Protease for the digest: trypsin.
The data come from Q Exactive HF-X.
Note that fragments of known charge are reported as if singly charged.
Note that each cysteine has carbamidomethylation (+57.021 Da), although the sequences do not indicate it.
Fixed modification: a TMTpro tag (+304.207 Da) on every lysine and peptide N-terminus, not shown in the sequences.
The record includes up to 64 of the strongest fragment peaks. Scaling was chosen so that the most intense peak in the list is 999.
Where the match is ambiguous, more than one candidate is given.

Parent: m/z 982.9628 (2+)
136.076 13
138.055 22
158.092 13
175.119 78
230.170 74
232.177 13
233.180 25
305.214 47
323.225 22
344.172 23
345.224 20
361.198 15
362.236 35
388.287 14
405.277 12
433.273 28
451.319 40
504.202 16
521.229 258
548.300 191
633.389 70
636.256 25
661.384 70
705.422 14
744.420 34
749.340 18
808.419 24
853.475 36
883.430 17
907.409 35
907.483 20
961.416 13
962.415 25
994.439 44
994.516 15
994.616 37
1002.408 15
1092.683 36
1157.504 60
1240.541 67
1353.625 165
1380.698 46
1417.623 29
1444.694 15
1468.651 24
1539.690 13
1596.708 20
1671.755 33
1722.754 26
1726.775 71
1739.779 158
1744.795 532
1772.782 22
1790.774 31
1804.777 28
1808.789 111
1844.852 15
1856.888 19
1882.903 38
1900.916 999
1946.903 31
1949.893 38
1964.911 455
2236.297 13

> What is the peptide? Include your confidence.
GADIM(ox)YSGTIDCWR, very high

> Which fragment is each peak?
Y immonium (136.076); y1-NH3 (158.092); y1 (175.119); whole tag (305.214); y2-NH3 (344.172); y2 (361.198); b1 (362.236); a2 (405.277); b2 (433.273); y3-NH3 (504.202); y3 (521.229); b3 (548.300); a4 (633.389); y4 (636.256); b4 (661.384); b5-CH4SO (744.420); y5 (749.340); b5 (808.419); y7 (907.409); b6-CH4SO (907.483); y8 (994.439); b7-CH4SO (994.516); y9 (1157.504); y10-CH4SO (1240.541); y11-CH4SO (1353.625); b11-CH4SO (1380.698); y11 (1417.623); b11 (1444.694); y12-CH4SO (1468.651); y13-CH4SO (1539.690); b13-H2O (1772.782); p (1964.911)

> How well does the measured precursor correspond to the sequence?
The error is +0.9 ppm relative to the theoretical m/z of 982.9619.

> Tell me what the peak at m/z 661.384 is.
m/z 661.384 corresponds to b4, i.e. the first 4 residues (GADI), charge 1+.

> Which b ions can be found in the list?
b1, b2, b3, b4, b5 and b11.

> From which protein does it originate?
ADP/ATP translocase (LOC103063191, A0A9F5II40), residues 228 to 241.